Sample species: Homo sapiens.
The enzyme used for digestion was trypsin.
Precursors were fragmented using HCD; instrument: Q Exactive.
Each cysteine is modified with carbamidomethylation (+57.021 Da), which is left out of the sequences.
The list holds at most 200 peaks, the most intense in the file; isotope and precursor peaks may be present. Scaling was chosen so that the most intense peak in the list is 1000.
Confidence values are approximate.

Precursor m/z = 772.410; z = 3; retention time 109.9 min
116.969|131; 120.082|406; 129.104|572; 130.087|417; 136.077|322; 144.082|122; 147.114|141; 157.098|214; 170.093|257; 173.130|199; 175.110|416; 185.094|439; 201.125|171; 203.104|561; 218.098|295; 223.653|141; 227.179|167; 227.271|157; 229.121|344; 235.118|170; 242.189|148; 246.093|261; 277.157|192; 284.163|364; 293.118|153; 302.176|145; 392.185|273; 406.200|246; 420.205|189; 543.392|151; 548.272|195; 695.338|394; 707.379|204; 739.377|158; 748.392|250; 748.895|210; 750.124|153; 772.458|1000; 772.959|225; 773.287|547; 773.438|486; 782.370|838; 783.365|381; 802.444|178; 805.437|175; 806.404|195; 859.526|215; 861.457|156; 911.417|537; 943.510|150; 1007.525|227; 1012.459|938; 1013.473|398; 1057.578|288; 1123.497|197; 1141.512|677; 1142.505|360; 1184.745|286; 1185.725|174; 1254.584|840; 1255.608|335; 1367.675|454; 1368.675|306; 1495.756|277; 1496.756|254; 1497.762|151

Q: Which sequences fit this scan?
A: TTVEYLIKLLETESFQMNR (0.99)

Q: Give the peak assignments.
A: 420.205 is y3, 548.272 is y4, 695.338 is y5, 782.370 is y6, 911.417 is y7, 1012.459 is y8, 1141.512 is y9, 1254.584 is y10, 1367.675 is y11, 1495.756 is y12, 748.392 is y12++, 861.457 is y14++, 1007.525 is y16++, 203.104 is b2, 302.176 is b3, 707.379 is b6, 1123.497 is y9-H2O, 739.377 is y12-H2O++, 185.094 is b2-H2O, 284.163 is b3-H2O, 802.444 is b7-H2O, 175.110 is a2, 173.130 is internal-TV-CO, 201.125 is internal-TV, 218.098 is internal-MN-CO, 227.179 is internal-LI, 229.121 is internal-VE, 242.189 is internal-IK, 246.093 is internal-MN, 277.157 is internal-YL, 293.118 is internal-EY, 392.185 is internal-VEY, 406.200 is internal-EYL, 120.082 is Imm-F, 136.077 is Imm-Y, 748.895 is y12++ iso1, 1142.505 is y9 iso1, 1368.675 is y11 iso1, 1496.756 is y12 iso1, 1497.762 is y12 iso2

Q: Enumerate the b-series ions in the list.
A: b2, b3 and b6.

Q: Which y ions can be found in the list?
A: y3, y4, y5, y6, y7, y8, y9, y10, y11, y12, y14 and y16.